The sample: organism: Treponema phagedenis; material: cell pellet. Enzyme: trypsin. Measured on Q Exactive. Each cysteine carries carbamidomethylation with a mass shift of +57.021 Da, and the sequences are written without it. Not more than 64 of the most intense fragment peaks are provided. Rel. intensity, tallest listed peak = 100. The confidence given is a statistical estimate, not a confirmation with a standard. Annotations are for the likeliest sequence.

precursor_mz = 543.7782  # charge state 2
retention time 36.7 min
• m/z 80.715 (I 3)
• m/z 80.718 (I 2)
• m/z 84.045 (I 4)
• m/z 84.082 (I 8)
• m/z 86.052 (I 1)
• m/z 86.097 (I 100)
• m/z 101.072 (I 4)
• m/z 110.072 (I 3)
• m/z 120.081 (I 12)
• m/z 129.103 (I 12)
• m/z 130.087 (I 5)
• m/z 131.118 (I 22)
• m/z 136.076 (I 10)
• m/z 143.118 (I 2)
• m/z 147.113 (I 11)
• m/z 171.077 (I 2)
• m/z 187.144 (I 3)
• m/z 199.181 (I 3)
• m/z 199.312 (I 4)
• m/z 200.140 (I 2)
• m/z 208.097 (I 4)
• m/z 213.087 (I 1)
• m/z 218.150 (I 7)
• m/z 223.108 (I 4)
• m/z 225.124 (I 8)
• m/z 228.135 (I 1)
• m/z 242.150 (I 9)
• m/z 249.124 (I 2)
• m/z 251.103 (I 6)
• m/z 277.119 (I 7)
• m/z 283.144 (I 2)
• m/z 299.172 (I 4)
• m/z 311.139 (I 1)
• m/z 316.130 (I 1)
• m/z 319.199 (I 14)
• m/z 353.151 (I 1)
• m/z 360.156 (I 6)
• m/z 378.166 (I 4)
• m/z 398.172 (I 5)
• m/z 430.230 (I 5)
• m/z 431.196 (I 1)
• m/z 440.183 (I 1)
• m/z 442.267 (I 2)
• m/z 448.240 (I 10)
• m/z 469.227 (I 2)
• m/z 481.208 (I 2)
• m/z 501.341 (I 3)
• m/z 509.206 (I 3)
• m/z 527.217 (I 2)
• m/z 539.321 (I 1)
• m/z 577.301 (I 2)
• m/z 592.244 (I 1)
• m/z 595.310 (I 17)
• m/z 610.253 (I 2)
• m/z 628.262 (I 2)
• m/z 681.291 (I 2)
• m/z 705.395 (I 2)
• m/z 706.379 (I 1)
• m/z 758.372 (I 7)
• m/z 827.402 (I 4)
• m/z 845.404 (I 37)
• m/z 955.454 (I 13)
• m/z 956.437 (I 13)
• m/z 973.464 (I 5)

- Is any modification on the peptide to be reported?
  No, none.

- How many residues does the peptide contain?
  9 residues long.

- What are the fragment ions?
  y1+	147.113
y2+	218.150
y3+	319.199
y4+	448.240
y5+	595.310
y6+	758.372
y7+	845.404
y8+	973.464
b2+	242.150
y1-H2O+	129.103
y1-NH3+	130.087
y2-H2O+	200.140
y4-H2O+	430.230
y5-H2O+	577.301
y7-H2O+	827.402
y8-H2O+	955.454
y8-NH3+	956.437
b2-NH3+	225.124
internal SY-CO	223.108
internal FE-CO	249.124
internal SY	251.103
internal FE	277.119
internal YF-CO	283.144
internal YF	311.139
internal FET-H2O	360.156
internal FET	378.166
internal SYF	398.172
internal YFE	440.183
internal SYFE	527.217
imm. E-H2O	84.045
imm. K-NH3	84.082
imm. L/I	86.097
imm. Q	101.072
imm. F	120.081
imm. Y	136.076

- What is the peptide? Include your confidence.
    IQSYFETAK: 99%

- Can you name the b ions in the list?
  b2.

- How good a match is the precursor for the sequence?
  Error +2.3 ppm vs. calculated m/z 543.7769.

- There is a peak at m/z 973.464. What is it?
  The ion at m/z 973.464 is y8+, corresponding to the last 8 residues (QSYFETAK), charge 1+.

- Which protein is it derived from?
  Polyprenyl synthetase (TPHV1_60116, A0A0B7GX78, Treponema phagedenis), residues 337 to 345; number of other genes with the same peptide: 1.